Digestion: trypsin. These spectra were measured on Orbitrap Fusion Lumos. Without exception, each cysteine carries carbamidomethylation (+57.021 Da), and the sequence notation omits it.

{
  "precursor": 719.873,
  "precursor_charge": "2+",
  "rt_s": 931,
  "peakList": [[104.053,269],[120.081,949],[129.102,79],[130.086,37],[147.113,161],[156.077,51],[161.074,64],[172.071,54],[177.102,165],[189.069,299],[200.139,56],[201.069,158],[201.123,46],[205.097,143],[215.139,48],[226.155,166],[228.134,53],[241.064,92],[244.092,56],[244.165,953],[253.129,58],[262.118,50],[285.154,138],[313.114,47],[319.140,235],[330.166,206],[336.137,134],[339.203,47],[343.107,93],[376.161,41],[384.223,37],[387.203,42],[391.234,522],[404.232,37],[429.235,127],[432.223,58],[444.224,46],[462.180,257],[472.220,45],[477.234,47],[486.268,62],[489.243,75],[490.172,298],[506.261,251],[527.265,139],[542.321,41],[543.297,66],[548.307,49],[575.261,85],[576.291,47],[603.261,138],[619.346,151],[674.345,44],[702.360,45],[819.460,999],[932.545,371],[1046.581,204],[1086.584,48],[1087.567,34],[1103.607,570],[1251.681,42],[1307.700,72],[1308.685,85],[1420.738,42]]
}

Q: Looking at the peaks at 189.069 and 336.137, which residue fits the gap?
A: Subtraction gives 147.068, which matches the residue mass of phenylalanine (F) (147.068).

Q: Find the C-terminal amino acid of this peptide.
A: K, that is, lysine.

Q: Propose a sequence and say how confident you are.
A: MGFGNLVTLDFPK (very high)

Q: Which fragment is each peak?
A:
  147.113 y1
  244.165 y2
  391.234 y3
  506.261 y4
  619.346 y5
  819.460 y7
  932.545 y8
  1046.581 y9
  1103.607 y10
  1307.700 y12
  189.069 b2
  336.137 b3
  129.102 y1-H2O
  130.086 y1-NH3
  226.155 y2-H2O
  1086.584 y10-NH3
  490.172 b5-NH3
  603.261 b6-NH3
  161.074 a2
  172.071 internal GN
  177.102 internal GF-CO
  200.139 internal NL-CO
  201.123 internal VT
  205.097 internal GF
  215.139 internal TL
  228.134 internal NL
  262.118 internal GFG
  285.154 internal GNL
  319.140 internal FGN
  330.166 internal TLD
  376.161 internal GFGN
  384.223 internal GNLV
  429.235 internal VTLD
  432.223 internal FGNL
  477.234 internal TLDF
  104.053 immonium M
  120.081 immonium F